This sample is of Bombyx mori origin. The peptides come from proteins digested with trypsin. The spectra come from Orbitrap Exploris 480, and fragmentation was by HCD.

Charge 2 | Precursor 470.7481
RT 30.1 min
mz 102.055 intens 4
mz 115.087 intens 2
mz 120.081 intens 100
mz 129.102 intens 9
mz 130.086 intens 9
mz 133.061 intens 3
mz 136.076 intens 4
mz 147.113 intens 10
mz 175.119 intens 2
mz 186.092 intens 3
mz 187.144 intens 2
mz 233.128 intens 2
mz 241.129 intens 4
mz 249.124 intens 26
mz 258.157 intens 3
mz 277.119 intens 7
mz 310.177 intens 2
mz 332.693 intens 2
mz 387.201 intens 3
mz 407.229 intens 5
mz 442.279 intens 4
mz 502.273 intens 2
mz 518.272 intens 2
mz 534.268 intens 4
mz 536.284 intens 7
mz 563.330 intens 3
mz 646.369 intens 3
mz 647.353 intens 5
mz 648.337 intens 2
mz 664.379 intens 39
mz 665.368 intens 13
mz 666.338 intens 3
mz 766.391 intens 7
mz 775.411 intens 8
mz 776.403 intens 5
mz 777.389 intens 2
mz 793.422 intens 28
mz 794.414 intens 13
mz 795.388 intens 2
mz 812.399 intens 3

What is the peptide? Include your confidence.
FETRPYK
Probability: 99%

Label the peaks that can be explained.
102.055,E immonium
120.081,F immonium
129.102,y1-H2O
130.086,y1-NH3
136.076,Y immonium
147.113,y1
249.124,a2
258.157,int. TR
277.119,b2
310.177,y2
332.693,y5 2+
387.201,int. ETR
407.229,y3
518.272,int. TRPY
534.268,b4
563.330,y4
646.369,y5-H2O
647.353,y5-NH3
664.379,y5
775.411,y6-H2O
776.403,y6-NH3
793.422,y6